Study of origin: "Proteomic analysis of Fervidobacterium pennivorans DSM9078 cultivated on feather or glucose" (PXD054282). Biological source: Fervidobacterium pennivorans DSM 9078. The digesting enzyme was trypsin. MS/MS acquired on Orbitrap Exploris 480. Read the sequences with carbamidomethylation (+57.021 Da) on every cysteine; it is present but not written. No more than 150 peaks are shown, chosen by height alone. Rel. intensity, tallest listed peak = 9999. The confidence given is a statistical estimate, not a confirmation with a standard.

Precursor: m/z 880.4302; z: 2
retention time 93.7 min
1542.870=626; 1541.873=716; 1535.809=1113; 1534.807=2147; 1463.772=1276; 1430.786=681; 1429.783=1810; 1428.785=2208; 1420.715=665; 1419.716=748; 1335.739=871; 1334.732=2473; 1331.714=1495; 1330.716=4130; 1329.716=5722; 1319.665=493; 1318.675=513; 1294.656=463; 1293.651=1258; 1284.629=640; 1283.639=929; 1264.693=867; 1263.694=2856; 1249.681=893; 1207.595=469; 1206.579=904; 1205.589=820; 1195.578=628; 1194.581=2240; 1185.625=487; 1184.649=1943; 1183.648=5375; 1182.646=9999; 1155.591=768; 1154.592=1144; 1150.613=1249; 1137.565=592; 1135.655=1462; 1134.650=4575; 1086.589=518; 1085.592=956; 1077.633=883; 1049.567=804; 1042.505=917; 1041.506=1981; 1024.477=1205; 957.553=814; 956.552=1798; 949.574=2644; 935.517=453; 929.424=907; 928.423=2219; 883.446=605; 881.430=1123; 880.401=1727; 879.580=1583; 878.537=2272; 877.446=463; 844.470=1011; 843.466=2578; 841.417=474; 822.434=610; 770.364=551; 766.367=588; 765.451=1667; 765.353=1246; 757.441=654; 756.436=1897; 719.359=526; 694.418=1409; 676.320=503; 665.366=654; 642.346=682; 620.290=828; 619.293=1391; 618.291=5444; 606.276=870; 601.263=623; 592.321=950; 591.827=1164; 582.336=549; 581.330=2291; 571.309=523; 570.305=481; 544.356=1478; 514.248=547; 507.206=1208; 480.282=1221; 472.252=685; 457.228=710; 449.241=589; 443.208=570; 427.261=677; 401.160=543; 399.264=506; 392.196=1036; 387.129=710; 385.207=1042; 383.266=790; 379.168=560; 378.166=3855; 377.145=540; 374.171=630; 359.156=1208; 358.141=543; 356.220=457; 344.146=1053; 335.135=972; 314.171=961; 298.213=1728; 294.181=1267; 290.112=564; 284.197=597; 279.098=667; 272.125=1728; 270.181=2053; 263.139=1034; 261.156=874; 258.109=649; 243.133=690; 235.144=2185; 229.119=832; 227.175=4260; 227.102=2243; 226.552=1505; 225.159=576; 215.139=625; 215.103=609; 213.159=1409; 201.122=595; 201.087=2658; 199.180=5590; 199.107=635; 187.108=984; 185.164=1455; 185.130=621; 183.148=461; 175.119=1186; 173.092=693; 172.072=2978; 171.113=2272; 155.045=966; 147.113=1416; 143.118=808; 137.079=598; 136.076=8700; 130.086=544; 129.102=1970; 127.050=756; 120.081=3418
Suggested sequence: VYDVEIIYFPEMNK
Confidence: 99%
Lower-ranked matches: none in contention
Theoretical neutral mass: 1758.8539 Da | Mass error: -4.6 ppm | Matched intensity: 24% | Bonds covered: 11 of 13 | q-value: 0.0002 | Taxon: Fervidobacterium pennivorans | Observed mass: 1758.846 Da
Fragment assignments: {"120.08": "F immonium", "129.10": "y1-H2O", "130.09": "y1-NH3", "136.08": "Y immonium", "137.08": "Y immonium isotope", "147.11": "y1", "235.14": "a2", "261.16": "y2", "263.14": "b2", "344.15": "DVE internal", "356.22": "EII internal", "358.14": "PEM internal", "374.17": "FPE internal", "378.17": "b3", "379.17": "b3 isotope", "392.20": "y3", "457.23": "DVEI internal", "507.21": "YDVE internal", "601.26": "y5-NH3", "606.28": "b5", "618.29": "y5", "619.29": "y5 isotope", "719.36": "b6", "765.35": "y6", "928.42": "y7", "929.42": "y7 isotope", "1024.48": "y8-NH3", "1041.51": "y8", "1042.51": "y8 isotope", "1137.57": "y9-NH3", "1154.59": "y9", "1155.59": "y9 isotope", "1283.64": "y10"}
Looks chimeric with: LIAEAEGQALAITSVFK (2+), giving b2 227.18, y2 294.18, b3 298.21, y4 480.28, y5 581.33, y6 694.42, y7 765.45, y8 878.54, b9 883.45, y9 949.57, y10 1077.63, y11 1134.65, y12 1263.69, y13 1334.73, y14 1463.77, y15 1534.81